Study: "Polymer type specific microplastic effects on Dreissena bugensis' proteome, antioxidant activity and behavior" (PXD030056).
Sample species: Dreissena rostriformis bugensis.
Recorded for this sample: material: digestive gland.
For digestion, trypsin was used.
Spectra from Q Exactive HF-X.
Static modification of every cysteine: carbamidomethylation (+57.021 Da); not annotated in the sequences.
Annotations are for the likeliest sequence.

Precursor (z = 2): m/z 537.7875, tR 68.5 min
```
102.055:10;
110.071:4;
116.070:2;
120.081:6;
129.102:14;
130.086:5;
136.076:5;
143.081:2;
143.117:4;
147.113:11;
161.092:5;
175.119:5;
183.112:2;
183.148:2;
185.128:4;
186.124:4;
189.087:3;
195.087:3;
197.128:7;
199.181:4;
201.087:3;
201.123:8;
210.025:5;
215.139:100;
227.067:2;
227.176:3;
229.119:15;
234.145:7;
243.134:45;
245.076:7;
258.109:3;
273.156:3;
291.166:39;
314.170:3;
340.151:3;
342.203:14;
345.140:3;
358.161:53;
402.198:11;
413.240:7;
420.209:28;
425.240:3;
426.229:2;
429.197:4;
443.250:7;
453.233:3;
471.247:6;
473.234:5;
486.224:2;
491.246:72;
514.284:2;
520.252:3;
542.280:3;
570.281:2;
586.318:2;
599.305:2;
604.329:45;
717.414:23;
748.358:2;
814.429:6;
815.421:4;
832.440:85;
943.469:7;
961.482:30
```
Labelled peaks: y1 +K 147.113 | y2 +S 234.145 | y3 +G 291.166 | y4 +E 420.209 | y5 +A 491.246 | y6 +I 604.329 | y7 +L 717.414 | y8 +D 832.440 | y9 +E 961.482 | b2 +LE 243.134 | b3 +D 358.161 | b4 +L 471.247 | y1-H2O 129.102 | y1-NH3 130.086 | y3-H2O 273.156 | y4-H2O 402.198 | y5-H2O 473.234 | y6-H2O 586.318 | y8-H2O 814.429 | y8-NH3 815.421 | y9-H2O 943.469 | b3-H2O 340.151 | b4-H2O 453.233 | a2 215.139 | a4 443.250 | int(IA) 185.128 | int(LI-CO) 199.181 | int(AE) 201.087 | int(DL-CO) 201.123 | int(ED-H2O) 227.067 | int(LI) 227.176 | int(DL) 229.119 | int(ED) 245.076 | int(AEG) 258.109 | int(IAE) 314.170 | int(DLI) 342.203 | int(AEGS) 345.140 | int(DLIA) 413.240 | imm. E 102.055
Possible sequences: {"LEDLIAEGSK": 0.99}
Modified residues: none
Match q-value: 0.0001